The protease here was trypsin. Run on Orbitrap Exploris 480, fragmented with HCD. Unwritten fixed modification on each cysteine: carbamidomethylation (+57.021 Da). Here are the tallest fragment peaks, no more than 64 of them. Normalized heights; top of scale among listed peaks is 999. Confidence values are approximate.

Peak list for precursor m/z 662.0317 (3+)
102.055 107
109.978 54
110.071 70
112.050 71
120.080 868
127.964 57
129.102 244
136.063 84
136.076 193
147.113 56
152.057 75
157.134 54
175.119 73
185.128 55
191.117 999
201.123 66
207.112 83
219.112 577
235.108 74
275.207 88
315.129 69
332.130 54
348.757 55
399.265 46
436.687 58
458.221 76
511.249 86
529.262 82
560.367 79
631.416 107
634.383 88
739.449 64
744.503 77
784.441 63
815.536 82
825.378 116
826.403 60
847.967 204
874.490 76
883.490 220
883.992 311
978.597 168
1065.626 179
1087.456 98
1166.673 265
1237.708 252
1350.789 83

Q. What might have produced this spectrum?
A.
1. AFAGADTLATSYALATAIKK: 0.99

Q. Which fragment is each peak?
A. F immonium 120.080, y1-H2O 129.102, Y immonium 136.076, y1 147.113, int(LA-CO) 157.134, int(LA) 185.128, a2 191.117, int(YA-CO) 207.112, b2 219.112, int(YA) 235.108, y2 275.207, int(AGAD) 315.129, y8-H2O++ 399.265, y5 560.367, y6 631.416, y7 744.503, y8 815.536, y17++ 847.967, y18-H2O++ 874.490, y18++ 883.490, y18++ iso1 883.992, y9 978.597, y10 1065.626, y11 1166.673, y12 1237.708, y13 1350.789